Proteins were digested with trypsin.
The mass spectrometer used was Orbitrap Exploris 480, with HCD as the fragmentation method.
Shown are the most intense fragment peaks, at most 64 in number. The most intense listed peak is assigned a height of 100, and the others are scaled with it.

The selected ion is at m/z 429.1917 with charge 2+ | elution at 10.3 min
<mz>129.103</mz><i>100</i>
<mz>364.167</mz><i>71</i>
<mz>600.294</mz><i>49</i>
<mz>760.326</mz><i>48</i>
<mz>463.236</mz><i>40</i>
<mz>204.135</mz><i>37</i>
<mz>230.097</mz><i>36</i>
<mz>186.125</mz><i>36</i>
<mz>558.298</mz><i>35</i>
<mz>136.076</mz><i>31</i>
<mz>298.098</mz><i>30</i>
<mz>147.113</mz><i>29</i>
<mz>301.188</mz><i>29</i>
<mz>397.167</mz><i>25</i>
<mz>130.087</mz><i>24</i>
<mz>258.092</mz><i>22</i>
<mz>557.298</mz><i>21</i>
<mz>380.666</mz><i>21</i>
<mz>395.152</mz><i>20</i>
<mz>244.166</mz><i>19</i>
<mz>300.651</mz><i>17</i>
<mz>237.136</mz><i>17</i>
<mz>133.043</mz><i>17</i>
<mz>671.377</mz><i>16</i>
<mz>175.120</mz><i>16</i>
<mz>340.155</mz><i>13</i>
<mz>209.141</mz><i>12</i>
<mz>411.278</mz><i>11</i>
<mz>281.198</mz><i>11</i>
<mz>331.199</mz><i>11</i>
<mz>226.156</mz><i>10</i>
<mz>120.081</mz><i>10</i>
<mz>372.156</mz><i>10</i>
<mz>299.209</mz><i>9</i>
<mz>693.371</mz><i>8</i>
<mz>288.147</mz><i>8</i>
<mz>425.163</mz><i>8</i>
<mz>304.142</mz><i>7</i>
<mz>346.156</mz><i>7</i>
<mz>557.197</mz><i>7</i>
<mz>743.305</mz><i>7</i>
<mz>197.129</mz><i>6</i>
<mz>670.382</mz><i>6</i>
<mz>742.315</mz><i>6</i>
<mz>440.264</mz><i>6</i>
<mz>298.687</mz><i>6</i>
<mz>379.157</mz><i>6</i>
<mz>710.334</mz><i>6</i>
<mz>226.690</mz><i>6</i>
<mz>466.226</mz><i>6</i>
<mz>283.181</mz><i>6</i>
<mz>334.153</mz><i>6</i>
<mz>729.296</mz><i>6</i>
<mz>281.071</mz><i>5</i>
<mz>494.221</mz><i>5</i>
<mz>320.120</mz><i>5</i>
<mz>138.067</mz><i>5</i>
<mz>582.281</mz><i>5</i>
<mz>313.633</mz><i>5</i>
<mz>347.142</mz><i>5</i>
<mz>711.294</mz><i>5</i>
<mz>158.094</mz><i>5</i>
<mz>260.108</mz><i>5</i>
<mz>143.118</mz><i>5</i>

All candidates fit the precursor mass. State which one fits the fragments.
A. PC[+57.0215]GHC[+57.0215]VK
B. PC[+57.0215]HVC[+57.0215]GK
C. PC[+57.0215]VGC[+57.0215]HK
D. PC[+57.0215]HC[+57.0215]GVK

B, peptide PC[+57.0215]HVC[+57.0215]GK. The b and y ion matches total 6 for A, 11 for B, 6 for C and 8 for D.

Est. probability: 0.99
Peaks accounted for: y1-18 at 129.10, y3 at 364.17, y5 at 600.29, y6 at 760.33, y4 at 463.24, y2 at 204.14, a2 at 230.10, y2-18 at 186.13, internal C[+57.0215]H at 298.10, y1 at 147.11, internal C[+57.0215]HV at 397.17, y1-17 at 130.09, b2 at 258.09, y6^2 at 380.67, b3 at 395.15, y5^2 at 300.65, internal HV at 237.14, immonium C(cam) at 133.04, internal HV-28 at 209.14, y6-17^2 at 372.16, y3-18 at 346.16, internal C[+57.0215]HVC[+57.0215] at 557.20, y6-17 at 743.31, a4 at 466.23, b4 at 494.22, y3-17 at 347.14, internal VC[+57.0215] at 260.11